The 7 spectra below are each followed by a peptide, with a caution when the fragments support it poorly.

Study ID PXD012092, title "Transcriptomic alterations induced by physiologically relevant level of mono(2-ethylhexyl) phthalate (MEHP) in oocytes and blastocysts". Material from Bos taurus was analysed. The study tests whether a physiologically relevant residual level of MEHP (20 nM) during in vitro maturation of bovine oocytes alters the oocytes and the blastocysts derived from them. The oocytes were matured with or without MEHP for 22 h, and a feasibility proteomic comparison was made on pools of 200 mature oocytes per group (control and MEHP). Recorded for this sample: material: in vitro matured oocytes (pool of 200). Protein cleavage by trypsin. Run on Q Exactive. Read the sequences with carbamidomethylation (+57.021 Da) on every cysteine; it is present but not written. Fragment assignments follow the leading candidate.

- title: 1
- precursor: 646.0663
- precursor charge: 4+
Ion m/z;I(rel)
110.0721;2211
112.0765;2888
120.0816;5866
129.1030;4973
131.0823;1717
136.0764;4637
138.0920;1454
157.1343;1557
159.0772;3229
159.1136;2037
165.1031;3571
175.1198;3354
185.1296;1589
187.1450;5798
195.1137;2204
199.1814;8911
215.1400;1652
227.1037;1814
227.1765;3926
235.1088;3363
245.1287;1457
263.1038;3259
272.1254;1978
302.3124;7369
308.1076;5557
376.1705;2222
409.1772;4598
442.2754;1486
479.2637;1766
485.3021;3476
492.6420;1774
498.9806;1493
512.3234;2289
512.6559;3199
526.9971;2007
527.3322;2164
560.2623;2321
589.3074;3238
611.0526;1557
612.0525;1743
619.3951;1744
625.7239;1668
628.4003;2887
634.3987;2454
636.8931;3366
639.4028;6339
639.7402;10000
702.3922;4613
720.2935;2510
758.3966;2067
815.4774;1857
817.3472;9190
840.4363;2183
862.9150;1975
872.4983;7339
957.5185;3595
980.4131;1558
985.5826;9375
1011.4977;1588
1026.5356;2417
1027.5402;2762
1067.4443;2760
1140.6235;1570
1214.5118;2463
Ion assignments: 110.0721 -> Imm-H; 120.0816 -> Imm-F; 136.0764 -> Imm-Y; 175.1198 -> y1+; 199.1814 -> a2+; 227.1765 -> b2+; 272.1254 -> y4-NH3++; 409.1772 -> y6++; 560.2623 -> y4+; 720.2935 -> y5+; 817.3472 -> y6+; 980.4131 -> y7+; 1011.4977 -> b18++; 1067.4443 -> y8+; 1214.5118 -> y9+
Interpretation: LLASADDFGKVHLFSYPCCQPR - 0.90
Explained intensity: 28%
Bonds covered: 8 of 21

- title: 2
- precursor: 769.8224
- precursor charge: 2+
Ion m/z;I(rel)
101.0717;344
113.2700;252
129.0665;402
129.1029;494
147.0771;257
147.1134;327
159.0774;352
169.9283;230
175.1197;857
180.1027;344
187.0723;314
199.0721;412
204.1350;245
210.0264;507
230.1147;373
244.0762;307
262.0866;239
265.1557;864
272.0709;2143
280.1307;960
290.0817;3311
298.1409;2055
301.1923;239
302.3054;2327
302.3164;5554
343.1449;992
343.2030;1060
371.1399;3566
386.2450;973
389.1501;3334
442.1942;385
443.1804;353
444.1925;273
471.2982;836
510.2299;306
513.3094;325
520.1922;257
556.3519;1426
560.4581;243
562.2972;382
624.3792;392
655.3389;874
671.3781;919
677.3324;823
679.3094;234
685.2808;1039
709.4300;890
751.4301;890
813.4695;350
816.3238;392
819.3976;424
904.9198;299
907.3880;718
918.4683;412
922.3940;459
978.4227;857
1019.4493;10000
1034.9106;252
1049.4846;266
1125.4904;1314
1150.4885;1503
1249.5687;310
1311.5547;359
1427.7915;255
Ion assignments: 101.0717 -> AG-CO internal; 129.0665 -> AG internal; 129.1029 -> y1-H2O+; 147.1134 -> y1+; 159.0774 -> GE-CO internal; 187.0723 -> GE internal; 204.1350 -> y2+; 230.1147 -> TAG internal; 262.0866 -> a2+; 272.0709 -> b2-H2O+; 290.0817 -> b2+; 343.1449 -> MPGG internal; 371.1399 -> b3-H2O+; 389.1501 -> b3+; 442.1942 -> PGGET internal; 510.2299 -> y11++; 520.1922 -> b4+; 679.3094 -> y7+; 922.3940 -> y10+; 1019.4493 -> y11+; 1150.4885 -> y12+; 1249.5687 -> y13+
Interpretation: ECVMPGGETAGDMGK - 0.99
Explained intensity: 48%
Bonds covered: 7 of 14

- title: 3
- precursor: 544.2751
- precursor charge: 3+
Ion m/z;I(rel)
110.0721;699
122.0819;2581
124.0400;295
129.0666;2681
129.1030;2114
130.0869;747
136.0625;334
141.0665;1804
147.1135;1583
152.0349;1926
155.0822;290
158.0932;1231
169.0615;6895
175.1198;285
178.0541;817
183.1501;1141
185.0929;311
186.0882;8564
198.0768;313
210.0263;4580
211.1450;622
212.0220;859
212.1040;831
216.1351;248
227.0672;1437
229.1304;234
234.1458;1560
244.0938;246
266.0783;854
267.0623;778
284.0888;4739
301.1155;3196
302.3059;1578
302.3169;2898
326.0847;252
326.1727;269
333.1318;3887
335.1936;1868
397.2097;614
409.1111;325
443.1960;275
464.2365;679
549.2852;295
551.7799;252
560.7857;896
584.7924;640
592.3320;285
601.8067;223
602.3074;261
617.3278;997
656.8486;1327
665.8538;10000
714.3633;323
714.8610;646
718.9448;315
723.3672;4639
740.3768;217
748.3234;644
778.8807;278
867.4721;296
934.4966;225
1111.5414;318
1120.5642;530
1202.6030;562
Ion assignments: 129.1030 -> y1-H2O+; 130.0869 -> y1-NH3+; 147.1135 -> y1+; 158.0932 -> a2+; 169.0615 -> b2-NH3+; 183.1501 -> PL-CO internal; 186.0882 -> b2+; 211.1450 -> PL internal; 216.1351 -> y2-H2O+; 234.1458 -> y2+; 244.0938 -> QD internal; 284.0888 -> b3-NH3+; 301.1155 -> b3+; 326.1727 -> DPL internal; 335.1936 -> y3+; 397.2097 -> DPLA internal; 464.2365 -> y4+; 551.7799 -> y10-H2O++; 560.7857 -> y10++; 592.3320 -> y5+; 617.3278 -> y11++; 656.8486 -> y12-H2O++; 665.8538 -> y12++; 714.3633 -> y13-H2O++; 714.8610 -> y13-NH3++; 723.3672 -> y13++; 778.8807 -> y14-NH3++; 934.4966 -> y8+; 1120.5642 -> y10+
Interpretation: GQDPLADRGEKETSK - 0.99
Explained intensity: 62%
Bonds covered: 10 of 14

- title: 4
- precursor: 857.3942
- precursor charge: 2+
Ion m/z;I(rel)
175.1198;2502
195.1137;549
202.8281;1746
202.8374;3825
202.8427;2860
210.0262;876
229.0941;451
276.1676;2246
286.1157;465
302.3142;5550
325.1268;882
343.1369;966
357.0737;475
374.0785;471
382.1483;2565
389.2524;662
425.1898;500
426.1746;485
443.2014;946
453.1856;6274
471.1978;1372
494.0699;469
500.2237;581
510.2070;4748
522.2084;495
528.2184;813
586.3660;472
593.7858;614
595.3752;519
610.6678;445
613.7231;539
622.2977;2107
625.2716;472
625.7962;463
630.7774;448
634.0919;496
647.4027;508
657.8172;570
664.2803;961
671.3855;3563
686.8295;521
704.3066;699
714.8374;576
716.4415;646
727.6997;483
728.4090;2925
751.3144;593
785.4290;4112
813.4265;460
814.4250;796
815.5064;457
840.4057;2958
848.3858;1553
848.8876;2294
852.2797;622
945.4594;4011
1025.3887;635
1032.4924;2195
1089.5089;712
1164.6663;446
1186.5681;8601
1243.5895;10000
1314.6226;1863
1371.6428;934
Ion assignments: 175.1198 -> y1+; 229.0941 -> b4+; 276.1676 -> y2+; 286.1157 -> b5+; 325.1268 -> b6-H2O+; 343.1369 -> b6+; 382.1483 -> b7-H2O+; 389.2524 -> y3+; 443.2014 -> a8+; 453.1856 -> b8-H2O+; 471.1978 -> b8+; 500.2237 -> a9+; 510.2070 -> b9-H2O+; 528.2184 -> b9+; 593.7858 -> y13++; 622.2977 -> y14++; 625.2716 -> b10+; 657.8172 -> y15++; 664.2803 -> b11-H2O+; 671.3855 -> y7+; 714.8374 -> y17++; 728.4090 -> y8+; 751.3144 -> b12-H2O+; 785.4290 -> y9+; 848.3858 -> p-H2O++; 848.8876 -> p-NH3++; 945.4594 -> y10+; 1025.3887 -> b15-H2O+; 1032.4924 -> y11+; 1089.5089 -> y12+; 1186.5681 -> y13+; 1243.5895 -> y14+; 1314.6226 -> y15+; 1371.6428 -> y16+
Interpretation: GGGGGGGAGPGSCGGPGGALTR - 0.99
Explained intensity: 71%
Bonds covered: 15 of 21

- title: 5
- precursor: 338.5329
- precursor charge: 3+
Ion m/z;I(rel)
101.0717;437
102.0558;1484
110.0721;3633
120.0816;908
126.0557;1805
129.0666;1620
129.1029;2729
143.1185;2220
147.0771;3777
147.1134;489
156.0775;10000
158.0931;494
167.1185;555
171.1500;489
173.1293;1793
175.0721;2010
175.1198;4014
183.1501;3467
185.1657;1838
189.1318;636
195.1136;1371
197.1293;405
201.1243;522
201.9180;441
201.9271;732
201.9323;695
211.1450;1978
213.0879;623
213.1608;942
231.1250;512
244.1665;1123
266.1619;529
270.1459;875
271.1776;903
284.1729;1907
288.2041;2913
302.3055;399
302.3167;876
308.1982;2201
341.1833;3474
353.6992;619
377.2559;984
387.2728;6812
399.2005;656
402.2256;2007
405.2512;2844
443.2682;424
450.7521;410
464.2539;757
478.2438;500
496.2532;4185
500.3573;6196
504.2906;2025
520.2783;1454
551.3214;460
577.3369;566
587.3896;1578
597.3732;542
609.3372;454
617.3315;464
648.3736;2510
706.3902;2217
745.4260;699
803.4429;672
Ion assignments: 110.0721 -> Imm-H; 129.1029 -> y1-H2O+; 147.1134 -> y1+; 244.1665 -> y2+; 341.1833 -> y3-H2O+; 377.2559 -> a3+; 405.2512 -> b3+; 478.2438 -> y4-H2O+; 496.2532 -> y4+; 609.3372 -> y5+
Interpretation: YKILHDPK - 0.75

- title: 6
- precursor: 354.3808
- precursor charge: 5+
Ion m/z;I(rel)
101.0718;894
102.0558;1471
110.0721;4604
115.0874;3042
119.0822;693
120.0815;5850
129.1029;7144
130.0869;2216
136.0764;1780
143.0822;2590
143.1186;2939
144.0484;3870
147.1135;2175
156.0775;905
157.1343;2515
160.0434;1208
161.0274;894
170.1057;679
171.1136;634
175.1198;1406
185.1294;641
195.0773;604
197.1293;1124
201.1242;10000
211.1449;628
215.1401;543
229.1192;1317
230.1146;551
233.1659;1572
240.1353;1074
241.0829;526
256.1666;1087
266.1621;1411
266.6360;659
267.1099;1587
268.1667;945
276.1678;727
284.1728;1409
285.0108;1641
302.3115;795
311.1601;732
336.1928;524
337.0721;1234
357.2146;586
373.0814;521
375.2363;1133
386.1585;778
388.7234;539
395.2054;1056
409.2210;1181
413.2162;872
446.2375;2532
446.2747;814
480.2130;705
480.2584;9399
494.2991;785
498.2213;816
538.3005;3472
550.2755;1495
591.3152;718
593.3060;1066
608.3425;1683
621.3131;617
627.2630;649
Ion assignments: 101.0718 -> Imm-Q; 102.0558 -> Imm-E; 110.0721 -> Imm-H; 115.0874 -> a2+; 120.0815 -> Imm-F; 129.1029 -> y1-H2O+; 130.0869 -> y1-NH3+; 143.0822 -> b2+; 147.1135 -> y1+; 256.1666 -> b3+; 266.1621 -> y2-H2O+; 266.6360 -> y4-H2O++; 284.1728 -> y2+; 311.1601 -> y5++; 357.2146 -> b4+; 395.2054 -> y3-H2O+; 413.2162 -> y3+; 550.2755 -> y4+; 621.3131 -> y5+
Interpretation: AALTQEKEEFAHEHK - 0.99
Explained intensity: 36%
Bonds covered: 8 of 14

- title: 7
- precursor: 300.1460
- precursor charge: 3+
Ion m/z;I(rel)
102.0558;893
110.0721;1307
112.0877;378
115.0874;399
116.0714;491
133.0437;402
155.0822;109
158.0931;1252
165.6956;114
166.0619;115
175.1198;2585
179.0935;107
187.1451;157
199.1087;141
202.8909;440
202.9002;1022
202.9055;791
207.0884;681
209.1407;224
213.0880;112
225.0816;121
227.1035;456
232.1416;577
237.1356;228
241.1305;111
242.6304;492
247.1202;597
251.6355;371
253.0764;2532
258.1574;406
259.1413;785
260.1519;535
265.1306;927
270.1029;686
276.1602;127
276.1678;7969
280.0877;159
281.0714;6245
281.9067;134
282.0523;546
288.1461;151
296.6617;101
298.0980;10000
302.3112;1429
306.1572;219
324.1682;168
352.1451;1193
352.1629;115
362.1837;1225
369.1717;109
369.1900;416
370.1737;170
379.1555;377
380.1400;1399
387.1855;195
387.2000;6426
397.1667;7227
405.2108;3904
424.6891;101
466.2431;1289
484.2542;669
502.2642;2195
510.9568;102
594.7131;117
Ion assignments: 102.0558 -> Imm-E; 110.0721 -> Imm-H; 112.0877 -> Imm-R-NH3; 133.0437 -> a1+; 158.0931 -> y1-NH3+; 175.1198 -> y1+; 199.1087 -> PE-CO internal; 209.1407 -> HV-CO internal; 227.1035 -> PE internal; 237.1356 -> HV internal; 242.6304 -> y4-H2O++; 251.6355 -> y4++; 258.1574 -> y2-H2O+; 259.1413 -> y2-NH3+; 270.1029 -> a2+; 276.1678 -> y2+; 280.0877 -> b2-H2O+; 298.0980 -> b2+; 369.1717 -> a3+; 379.1555 -> b3-H2O+; 387.2000 -> y3-H2O+; 397.1667 -> b3+; 405.2108 -> y3+; 484.2542 -> y4-H2O+; 502.2642 -> y4+
Interpretation: CHVPETR - 0.99
Explained intensity: 66%
Bonds covered: 5 of 6